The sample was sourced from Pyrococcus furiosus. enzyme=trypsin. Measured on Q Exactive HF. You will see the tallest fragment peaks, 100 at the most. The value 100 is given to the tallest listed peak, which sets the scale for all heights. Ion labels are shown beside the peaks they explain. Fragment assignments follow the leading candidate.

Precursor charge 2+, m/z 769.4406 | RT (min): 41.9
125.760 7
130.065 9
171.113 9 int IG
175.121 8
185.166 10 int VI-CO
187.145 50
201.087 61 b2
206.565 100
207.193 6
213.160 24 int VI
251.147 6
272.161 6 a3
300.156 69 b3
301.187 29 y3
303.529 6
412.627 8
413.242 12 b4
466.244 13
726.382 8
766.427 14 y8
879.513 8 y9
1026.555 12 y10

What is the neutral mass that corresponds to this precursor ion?
It comes to 1536.867 Da, via (m/z − 1.00728) × 2.

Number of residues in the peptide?
Its length is 15 residues.

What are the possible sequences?
- AEVIVFIGGLHTPGK [confident, 99%]

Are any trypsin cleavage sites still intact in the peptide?
It has none.

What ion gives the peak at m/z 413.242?
m/z 413.242: b4, the first 4 residues (AEVI), charge 1+.